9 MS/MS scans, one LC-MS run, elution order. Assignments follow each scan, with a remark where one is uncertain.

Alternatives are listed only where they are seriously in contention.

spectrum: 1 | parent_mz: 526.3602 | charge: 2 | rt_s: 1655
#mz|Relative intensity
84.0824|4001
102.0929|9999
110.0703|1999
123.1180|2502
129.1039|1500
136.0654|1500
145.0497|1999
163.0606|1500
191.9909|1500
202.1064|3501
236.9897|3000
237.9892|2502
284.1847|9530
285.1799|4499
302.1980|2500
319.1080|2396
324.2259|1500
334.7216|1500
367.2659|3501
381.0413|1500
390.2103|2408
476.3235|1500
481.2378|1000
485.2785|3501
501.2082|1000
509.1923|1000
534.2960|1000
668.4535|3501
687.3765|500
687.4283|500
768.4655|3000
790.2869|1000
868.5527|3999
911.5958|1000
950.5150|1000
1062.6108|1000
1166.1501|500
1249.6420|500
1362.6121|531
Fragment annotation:
  84.0824 immonium K-NH3
  334.7216 y6^2
  668.4535 y6
Best candidate: KVRLLGPLR
P(correct): 0.60
Other contenders: n/a

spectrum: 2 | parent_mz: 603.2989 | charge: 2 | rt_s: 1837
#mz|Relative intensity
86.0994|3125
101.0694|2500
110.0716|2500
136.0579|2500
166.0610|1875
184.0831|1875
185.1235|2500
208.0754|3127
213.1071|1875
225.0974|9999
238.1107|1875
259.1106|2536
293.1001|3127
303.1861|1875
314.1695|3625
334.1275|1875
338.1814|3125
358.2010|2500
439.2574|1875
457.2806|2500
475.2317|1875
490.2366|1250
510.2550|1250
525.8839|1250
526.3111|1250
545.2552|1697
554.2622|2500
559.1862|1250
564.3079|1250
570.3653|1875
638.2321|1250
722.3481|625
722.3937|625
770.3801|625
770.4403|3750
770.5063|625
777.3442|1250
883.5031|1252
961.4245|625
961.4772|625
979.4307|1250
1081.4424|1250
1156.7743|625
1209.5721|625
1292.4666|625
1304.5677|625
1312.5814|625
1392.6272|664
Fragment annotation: -
Best candidate: no reliable match

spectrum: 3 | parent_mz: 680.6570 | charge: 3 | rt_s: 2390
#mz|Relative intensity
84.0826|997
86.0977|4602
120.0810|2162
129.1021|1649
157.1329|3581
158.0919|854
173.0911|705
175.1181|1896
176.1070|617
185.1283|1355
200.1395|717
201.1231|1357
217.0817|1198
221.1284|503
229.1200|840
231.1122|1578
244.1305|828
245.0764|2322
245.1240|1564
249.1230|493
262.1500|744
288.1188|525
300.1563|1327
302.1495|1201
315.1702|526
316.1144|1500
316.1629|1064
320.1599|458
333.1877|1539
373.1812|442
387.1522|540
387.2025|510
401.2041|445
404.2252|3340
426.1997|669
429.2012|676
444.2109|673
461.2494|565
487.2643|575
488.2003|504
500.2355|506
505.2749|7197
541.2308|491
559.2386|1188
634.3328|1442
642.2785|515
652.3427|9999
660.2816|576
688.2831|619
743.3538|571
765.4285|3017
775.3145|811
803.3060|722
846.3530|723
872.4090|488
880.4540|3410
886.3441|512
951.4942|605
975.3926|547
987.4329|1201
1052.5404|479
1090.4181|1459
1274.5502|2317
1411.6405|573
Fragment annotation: -
Best candidate: no confident match

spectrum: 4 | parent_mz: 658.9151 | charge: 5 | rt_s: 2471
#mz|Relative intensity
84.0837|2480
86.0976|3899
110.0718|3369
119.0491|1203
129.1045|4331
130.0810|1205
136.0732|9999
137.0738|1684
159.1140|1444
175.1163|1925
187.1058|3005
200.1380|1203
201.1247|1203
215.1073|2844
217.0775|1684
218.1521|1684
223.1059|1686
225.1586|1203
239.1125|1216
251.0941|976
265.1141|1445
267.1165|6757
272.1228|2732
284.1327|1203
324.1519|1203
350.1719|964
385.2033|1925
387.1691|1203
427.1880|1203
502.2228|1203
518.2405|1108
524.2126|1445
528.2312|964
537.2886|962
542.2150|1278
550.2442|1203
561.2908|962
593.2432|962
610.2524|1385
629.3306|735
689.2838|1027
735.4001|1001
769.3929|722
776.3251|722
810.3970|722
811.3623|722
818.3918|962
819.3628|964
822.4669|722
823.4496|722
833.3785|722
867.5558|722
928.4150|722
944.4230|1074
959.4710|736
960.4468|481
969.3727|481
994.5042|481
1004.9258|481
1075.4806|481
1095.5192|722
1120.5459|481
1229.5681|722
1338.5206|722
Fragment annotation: -
Best candidate: no confident match

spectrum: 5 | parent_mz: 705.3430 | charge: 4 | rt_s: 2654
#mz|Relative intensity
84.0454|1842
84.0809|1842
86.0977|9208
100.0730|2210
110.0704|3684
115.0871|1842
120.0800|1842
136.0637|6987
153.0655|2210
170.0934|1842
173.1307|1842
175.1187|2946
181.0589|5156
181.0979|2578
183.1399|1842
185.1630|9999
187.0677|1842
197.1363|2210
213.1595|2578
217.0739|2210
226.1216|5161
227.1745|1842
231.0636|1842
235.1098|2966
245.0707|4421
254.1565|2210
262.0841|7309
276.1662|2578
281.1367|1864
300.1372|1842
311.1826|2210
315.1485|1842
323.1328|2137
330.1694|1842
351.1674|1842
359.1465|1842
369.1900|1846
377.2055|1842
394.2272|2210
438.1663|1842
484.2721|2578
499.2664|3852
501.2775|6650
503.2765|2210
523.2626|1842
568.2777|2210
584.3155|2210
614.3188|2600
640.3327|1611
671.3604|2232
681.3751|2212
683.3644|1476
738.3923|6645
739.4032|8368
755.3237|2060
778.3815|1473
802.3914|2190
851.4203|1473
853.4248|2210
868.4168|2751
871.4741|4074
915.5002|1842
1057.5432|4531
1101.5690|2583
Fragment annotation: -
Best candidate: unknown

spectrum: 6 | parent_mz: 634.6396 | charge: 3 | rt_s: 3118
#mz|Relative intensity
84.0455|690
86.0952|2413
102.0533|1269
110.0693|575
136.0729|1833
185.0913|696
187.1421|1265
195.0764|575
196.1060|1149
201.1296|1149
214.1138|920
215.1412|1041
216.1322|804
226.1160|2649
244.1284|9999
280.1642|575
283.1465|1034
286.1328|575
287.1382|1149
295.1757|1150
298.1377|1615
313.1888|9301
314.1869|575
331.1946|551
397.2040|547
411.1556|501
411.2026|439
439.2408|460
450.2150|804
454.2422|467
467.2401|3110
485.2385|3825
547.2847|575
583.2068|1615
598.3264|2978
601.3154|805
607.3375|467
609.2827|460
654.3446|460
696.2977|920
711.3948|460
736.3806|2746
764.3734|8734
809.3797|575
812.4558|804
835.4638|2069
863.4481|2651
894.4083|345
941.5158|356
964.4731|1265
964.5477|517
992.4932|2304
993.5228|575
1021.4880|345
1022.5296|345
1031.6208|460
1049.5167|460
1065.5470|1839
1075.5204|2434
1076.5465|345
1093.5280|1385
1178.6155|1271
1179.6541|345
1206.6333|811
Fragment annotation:
  84.0455 immonium E-H2O
  86.0952 immonium L/I
  102.0533 immonium E
  110.0693 immonium H
  283.1465 y5^2
  583.2068 b5
  696.2977 b6
  764.3734 y14^2
  809.3797 b7
  1075.5204 y10-H2O
  1093.5280 y10
  1206.6333 y11
Best candidate: VC[+57.0215]DHALISC[+57.0215]APIFEGGR
P(correct): 0.45
Other contenders: n/a

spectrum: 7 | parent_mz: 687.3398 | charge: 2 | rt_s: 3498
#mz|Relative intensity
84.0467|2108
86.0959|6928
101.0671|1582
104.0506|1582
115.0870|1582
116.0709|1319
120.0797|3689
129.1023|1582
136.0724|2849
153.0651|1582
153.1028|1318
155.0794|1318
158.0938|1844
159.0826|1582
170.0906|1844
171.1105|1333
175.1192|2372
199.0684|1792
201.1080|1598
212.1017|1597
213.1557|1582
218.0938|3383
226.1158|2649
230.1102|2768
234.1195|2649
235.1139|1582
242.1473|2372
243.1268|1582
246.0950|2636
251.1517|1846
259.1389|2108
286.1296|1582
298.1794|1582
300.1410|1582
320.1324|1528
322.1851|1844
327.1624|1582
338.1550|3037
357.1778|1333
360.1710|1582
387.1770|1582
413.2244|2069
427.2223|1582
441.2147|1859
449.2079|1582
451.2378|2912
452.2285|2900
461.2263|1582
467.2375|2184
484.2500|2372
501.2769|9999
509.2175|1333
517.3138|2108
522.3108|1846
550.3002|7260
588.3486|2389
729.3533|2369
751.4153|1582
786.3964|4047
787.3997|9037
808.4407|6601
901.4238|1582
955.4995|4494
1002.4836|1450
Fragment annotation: -
Best candidate: unidentified

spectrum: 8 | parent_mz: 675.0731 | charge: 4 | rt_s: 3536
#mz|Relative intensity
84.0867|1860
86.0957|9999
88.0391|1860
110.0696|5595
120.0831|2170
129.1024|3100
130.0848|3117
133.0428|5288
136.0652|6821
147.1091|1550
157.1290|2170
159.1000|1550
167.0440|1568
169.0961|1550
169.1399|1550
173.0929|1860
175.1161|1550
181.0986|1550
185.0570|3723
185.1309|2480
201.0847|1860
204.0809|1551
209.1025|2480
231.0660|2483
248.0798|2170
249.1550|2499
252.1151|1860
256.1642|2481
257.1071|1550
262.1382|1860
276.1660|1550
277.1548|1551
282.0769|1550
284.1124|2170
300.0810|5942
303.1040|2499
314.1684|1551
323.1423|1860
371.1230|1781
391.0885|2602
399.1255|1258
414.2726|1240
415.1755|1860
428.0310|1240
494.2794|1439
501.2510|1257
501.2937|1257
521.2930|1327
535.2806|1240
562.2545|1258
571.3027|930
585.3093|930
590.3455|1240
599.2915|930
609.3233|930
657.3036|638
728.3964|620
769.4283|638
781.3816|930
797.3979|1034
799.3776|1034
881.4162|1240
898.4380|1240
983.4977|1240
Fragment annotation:
  86.0957 immonium L/I
  88.0391 a1
  110.0696 immonium H
  129.1024 y1-H2O
  130.0848 y1-NH3
  133.0428 immonium C(cam)
  147.1091 y1
  231.0660 b2
  256.1642 int AAI
  262.1382 y2
  303.1040 int C[+57.0215]AA
  314.1684 int IAE
  323.1423 int NHA
  391.0885 b3
  415.1755 int YNH
  562.2545 y4
  881.4162 b16-H2O^2
Best candidate: DDC[+57.0215]AAIAEIYNHAVVHTAAIWNDK
P(correct): 0.60
Other contenders: n/a

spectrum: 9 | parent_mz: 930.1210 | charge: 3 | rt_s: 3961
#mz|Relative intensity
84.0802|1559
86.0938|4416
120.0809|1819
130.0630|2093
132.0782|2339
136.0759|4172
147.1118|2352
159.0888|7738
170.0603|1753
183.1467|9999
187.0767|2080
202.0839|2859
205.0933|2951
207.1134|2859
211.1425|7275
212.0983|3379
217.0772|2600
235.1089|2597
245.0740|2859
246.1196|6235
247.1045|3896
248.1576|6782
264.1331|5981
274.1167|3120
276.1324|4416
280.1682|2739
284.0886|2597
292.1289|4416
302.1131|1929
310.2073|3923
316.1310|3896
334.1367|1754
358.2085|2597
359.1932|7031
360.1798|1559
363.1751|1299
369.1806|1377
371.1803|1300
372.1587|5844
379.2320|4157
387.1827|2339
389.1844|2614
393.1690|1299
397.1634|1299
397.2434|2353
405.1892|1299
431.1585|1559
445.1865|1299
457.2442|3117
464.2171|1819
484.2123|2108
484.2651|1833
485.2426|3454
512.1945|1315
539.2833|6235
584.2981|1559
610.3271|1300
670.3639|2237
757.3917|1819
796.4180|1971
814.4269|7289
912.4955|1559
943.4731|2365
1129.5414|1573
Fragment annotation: -
Best candidate: unidentified
Some peaks fit a peptide that may have been co-isolated: QYPIVSIEDGLDESDWEGFAYQTK/3 at m/z 930.77, with y1 147.1118, y2 248.1576, b2 292.1289, b3 389.1844, y4 539.2833, y5 610.3271, y6 757.3917, y9 1129.5414

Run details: Phosphopeptide enrichment by HAMMOC (hydroxy acid-modified metal oxide chromatography) followed by LC-MS/MS; some runs analyse a precipitate fraction. The proteins had been digested by trypsin.